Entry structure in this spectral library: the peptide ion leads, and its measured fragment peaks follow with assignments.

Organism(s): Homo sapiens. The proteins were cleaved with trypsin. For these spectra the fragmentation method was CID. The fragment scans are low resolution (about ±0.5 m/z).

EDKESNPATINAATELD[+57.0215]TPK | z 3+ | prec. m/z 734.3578
244.30   3% = y2
345.37   8% = y3
517.31   8% = y4
525.52   2%
534.53   9% = b10-18^2+
600.53   6% = b11^2+
615.19   3%
627.13   15% = b12-18^2+
630.50   12% = y5
631.52   4% = y5 13C
636.13   20% = b12^2+
636.94   4%
653.67   2%
662.66   11% = b13-18^2+
663.52   5%
671.64   15% = b13^2+
684.50   3%
685.54   5%
695.57   2%
698.50   6%
699.43   8%
700.29   4%
703.68   7%
704.58   4%
709.62   10%
710.25   7%
713.23   9%
714.11   9%
715.45   3%
716.83   9%
717.62   3%
722.22   18% = b14^2+
722.92   100%
724.19   7%
750.27   4% = y14^2+
759.69   9%
760.50   4%
768.68   3%
777.36   7%
778.19   4%
786.66   13% = b15^2+
834.41   10%
843.17   13% = b16^2+
859.50   7%
860.60   17% = y7
861.60   5% = y7 13C
911.71   4%
916.06   4%
920.45   13%
921.16   5%
929.33   21% = b17^2+
930.47   4%
931.66   16% = y8
932.62   4% = y8 13C
933.77   3%
955.91   4%
970.75   13% = b18-18^2+ or y18-17^2+
971.75   7%
973.57   14%
979.78   23% = b18^2+
980.66   8%
1002.69   4% = y9
1116.78   8% = y10
1117.77   5% = y10 13C
Posterior probability: 90%